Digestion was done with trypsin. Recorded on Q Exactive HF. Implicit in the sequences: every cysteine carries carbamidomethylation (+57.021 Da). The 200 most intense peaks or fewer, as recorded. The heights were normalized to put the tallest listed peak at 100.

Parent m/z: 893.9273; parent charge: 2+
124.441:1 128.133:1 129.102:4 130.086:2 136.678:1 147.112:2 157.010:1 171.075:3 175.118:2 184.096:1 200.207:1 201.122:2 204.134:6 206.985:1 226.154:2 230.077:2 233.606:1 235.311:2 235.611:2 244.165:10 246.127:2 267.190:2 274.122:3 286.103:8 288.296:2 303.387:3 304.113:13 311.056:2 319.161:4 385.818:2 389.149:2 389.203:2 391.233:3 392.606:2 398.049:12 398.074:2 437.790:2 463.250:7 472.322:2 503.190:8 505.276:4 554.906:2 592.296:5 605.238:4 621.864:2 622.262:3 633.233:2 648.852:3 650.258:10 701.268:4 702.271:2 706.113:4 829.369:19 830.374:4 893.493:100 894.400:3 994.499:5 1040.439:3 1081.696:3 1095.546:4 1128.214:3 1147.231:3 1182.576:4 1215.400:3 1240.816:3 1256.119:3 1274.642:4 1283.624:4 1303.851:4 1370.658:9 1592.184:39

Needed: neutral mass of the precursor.
That works out to 1785.840 Da: (m/z − 1.00728) × 2.

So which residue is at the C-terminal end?
That is lysine (K).

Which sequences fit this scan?
STDLSTSTSTTIESTQK
Probability: 99%
Could also be: n/a

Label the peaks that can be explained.
147.112 = y1 +K | 463.250 = y4 +STQ | 592.296 = y5 +E | 994.499 = y9 | 1095.546 = y10 +T | 1182.576 = y11 +S | 1283.624 = y12 +T | 1370.658 = y13 +S | 304.113 = b3 +STD | 129.102 = y1-H2O | 130.086 = y1-NH3 | 171.075 = b2-H2O | 286.103 = b3-H2O | 389.203 = int(LSTS)

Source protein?
Dynamin-associated protein, putative (A0A3Q0KML6), residues 554 to 570 (shared; other genes: 2).

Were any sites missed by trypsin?
No missed sites.

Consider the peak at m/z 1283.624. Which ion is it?
That's y12 at m/z 1283.624, in other words the last 12 residues (TSTSTTIESTQK), charge 1+.